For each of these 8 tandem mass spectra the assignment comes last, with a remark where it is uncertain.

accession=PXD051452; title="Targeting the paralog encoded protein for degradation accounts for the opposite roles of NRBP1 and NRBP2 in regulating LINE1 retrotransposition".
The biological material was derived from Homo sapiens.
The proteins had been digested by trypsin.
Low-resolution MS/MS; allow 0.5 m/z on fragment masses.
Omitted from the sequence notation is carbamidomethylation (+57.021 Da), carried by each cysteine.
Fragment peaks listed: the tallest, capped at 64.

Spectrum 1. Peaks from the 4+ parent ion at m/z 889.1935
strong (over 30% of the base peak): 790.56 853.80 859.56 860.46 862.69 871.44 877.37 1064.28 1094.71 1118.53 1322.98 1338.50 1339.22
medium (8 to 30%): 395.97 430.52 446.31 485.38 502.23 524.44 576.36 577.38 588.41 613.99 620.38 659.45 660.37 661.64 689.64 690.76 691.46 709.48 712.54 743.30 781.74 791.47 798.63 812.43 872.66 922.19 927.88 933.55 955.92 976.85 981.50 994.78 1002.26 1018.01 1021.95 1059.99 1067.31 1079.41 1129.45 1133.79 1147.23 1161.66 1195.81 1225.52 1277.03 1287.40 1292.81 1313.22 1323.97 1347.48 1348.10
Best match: no confident match
Precursor neutral mass: 3552.745 Da

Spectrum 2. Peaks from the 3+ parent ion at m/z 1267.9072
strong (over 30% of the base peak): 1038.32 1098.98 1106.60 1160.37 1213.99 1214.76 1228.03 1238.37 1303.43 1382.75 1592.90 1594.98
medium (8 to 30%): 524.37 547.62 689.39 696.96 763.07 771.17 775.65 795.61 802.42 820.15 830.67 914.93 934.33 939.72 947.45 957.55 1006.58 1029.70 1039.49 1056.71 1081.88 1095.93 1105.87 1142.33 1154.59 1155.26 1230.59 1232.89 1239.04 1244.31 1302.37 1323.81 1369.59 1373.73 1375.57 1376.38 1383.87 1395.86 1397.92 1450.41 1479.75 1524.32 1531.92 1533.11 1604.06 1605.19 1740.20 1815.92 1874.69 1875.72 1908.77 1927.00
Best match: no confident match
Precursor neutral mass: 3800.700 Da

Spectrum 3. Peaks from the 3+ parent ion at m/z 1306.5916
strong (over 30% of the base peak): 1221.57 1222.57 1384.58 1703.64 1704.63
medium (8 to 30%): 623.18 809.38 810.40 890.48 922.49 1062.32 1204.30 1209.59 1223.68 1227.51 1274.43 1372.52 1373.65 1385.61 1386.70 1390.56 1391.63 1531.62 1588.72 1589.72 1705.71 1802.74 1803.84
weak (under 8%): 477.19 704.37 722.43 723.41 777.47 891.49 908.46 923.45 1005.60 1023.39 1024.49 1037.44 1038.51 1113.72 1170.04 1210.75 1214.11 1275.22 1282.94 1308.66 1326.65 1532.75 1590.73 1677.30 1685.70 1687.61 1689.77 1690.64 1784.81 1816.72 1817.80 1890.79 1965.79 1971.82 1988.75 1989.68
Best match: VDGAYVAVKFPGTSSNTNCQNSSGPDADPSSLLQDCR with an M+3 precursor
How sure: 40%
Close rivals: anything else, probability 60%
Precursor neutral mass: 3916.753 Da (M+3 peak)
Matched peaks:
1221.57: b24(2+)
1384.58: y26(2+)
809.38: y15(2+)

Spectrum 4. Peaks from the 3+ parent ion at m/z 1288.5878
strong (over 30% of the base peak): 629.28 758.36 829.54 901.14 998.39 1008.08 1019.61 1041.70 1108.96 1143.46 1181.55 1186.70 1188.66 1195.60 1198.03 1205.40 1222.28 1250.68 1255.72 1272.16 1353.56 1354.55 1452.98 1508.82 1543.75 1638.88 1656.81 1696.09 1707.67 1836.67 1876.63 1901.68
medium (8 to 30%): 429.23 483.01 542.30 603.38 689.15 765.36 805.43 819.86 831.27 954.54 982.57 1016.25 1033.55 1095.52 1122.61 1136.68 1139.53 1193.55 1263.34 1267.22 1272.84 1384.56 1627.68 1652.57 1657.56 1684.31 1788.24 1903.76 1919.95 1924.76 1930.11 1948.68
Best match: GDDTSCENLLDAFSIKLSETHGYGVQEEFTEENK with an M+1 precursor
How sure: 30%
Close rivals: VTPCSECKSSSSPGGSLDLVSALEDYEEPFPVYQK with an M+1 precursor, probability 25%; anything else, probability 45%
Different peptides fit this precursor.
Precursor neutral mass: 3862.742 Da (M+1 peak)
Matched peaks, assuming the first:
1638.88: b15
765.36: b7 or y13(2+)
1903.76: y33(2+)
819.86: b15(2+)
1033.55: y27(3+)
603.38: y5-NH3
1788.24: y31(2+)

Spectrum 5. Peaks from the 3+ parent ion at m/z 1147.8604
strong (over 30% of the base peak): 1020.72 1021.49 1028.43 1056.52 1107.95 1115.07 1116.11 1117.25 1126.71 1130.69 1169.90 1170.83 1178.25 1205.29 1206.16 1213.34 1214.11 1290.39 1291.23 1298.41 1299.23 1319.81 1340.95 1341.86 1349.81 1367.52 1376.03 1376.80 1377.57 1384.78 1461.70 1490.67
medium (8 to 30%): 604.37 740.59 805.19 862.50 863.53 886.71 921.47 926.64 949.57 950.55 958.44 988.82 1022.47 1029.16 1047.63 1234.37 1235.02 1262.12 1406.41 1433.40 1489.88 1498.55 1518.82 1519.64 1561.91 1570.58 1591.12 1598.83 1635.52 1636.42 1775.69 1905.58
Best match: LMAEQVMEDEFDLDSDDELQIDERLGKEK with an M+1 precursor
How sure: 60%
Close rivals: anything else, probability 40%
Precursor neutral mass: 3440.559 Da (M+1 peak)
Matched peaks:
1319.81: y22(2+)
1490.67: b25(2+)
1489.88: y25-H2O(2+)
1047.63: b9
1234.37: b21(2+)
1498.55: y25(2+)
1519.64: b26(2+)
1598.83: y27(2+)

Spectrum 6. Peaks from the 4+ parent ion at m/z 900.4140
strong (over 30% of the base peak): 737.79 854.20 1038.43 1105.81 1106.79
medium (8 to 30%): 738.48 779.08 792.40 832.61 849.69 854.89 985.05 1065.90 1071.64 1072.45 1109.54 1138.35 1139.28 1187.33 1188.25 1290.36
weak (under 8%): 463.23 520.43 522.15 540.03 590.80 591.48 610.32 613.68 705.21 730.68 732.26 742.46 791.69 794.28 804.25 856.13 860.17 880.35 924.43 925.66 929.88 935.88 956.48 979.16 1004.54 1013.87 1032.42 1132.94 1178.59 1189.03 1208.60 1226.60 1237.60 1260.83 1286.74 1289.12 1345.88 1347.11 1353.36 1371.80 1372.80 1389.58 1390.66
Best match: SVSLTCM[Oxidation]INGFYPSDISVEWEKN[Deamidated]GKAEDNYK
How sure: 55%
Close rivals: SVSLTCM[Oxidation]INGFYPSDISVEWEKNGKAEDN[Deamidated]YK, probability 30%; anything else, probability 15%
Localization is not certain.
Precursor neutral mass: 3597.627 Da
Matched peaks, assuming the first:
1105.81: y19(2+)
737.79: y19(3+)
1071.64: y27(3+)
1138.35: y29(3+)
1187.33: y20(2+)
1109.54: y28(3+)
1289.12: y22(2+)
924.43: y8
1389.58: b12
1226.60: b11
1260.83: y21(2+)
1390.66: b12 isotope

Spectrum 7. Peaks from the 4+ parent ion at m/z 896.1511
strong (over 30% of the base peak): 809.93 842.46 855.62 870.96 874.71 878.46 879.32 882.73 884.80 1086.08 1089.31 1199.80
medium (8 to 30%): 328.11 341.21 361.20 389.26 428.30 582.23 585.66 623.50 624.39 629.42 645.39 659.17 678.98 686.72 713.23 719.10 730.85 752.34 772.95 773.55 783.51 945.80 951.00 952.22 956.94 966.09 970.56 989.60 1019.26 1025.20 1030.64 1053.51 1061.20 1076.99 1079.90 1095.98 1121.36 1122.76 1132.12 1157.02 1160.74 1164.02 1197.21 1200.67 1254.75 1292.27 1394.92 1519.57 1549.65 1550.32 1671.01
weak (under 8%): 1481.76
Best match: none found
Precursor neutral mass: 3580.575 Da

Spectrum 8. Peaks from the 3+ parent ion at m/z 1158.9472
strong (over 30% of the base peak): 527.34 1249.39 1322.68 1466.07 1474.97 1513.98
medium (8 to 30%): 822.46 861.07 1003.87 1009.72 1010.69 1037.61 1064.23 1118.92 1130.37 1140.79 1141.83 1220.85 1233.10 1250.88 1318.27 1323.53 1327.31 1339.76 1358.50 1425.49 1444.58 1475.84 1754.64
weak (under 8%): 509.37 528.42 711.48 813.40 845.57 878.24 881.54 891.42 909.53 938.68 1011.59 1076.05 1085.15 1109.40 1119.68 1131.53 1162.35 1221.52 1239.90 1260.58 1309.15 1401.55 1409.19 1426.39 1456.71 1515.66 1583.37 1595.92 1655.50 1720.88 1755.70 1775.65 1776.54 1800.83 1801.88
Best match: N[Deamidated]GIYPLTAFGLPRPQQPQQEEVTSPVVPPSVK
How sure: 65%
Close rivals: anything else, probability 35%
Precursor neutral mass: 3473.820 Da
Matched peaks:
1474.97: b27(2+)
1513.98: y28(2+)
527.34: y5
1322.68: y24(2+)
1249.39: y23(2+)
1064.23: y29(3+)
1009.72: y28(3+)
1318.27: b24-H2O(2+)
822.46: y8
1327.31: b24(2+)
1358.50: y25(2+)
1037.61: y19(2+)
861.07: y16(2+)
1425.49: b26(2+)
1220.85: y22(2+)
1233.10: b22(2+)
1003.87: y28-H2O(3+) or y28-NH3(3+)
1118.92: b20(2+)
1401.55: b13
1720.88: y16
509.37: y5-H2O
878.24: b16(2+)
909.53: y9
813.40: b8-H2O
528.42: y5 isotope